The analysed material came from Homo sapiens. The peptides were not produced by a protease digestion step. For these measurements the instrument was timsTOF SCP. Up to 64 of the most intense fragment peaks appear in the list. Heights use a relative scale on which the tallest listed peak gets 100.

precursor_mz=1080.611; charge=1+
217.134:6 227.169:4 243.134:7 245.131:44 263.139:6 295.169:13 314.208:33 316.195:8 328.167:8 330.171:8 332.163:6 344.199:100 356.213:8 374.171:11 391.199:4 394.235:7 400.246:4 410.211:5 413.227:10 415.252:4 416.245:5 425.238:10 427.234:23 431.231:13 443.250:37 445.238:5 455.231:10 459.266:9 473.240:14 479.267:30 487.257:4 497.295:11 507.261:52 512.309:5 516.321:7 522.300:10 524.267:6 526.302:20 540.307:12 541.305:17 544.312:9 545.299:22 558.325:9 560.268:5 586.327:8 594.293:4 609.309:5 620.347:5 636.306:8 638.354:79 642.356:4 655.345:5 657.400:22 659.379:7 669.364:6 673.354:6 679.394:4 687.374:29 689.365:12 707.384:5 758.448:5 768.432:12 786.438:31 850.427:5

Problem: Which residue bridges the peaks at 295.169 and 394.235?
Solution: The match is valine (V): gap 99.066, residue mass 99.068.

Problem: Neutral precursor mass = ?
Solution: 1079.604 Da, where the mass equals 1 times (m/z − 1.00728).

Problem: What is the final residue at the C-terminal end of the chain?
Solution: Leucine or isoleucine (L/I).

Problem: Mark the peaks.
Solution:
| m/z | ion |
|---|---|
| 295.169 | y2 |
| 394.235 | y3 |
| 541.305 | y4 |
| 638.354 | y5 |
| 314.208 | b3 |
| 443.250 | b4 |
| 540.307 | b5 |
| 687.374 | b6 |
| 786.438 | b7 |
| 425.238 | b4-H2O |
| 522.300 | b5-H2O |
| 669.364 | b6-H2O |
| 768.432 | b7-H2O |
| 415.252 | a4 |
| 512.309 | a5 |
| 659.379 | a6 |
| 758.448 | a7 |
| 344.199 | internal PFV |
| 356.213 | internal LLE |
| 374.171 | internal EPF |
| 410.211 | internal FVY |
| 473.240 | internal EPFV |
| 487.257 | internal LEPF |
| 507.261 | internal PFVY |

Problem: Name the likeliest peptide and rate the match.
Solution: SLLEPFVYL
How sure: confident, 99%
Competing matches: none close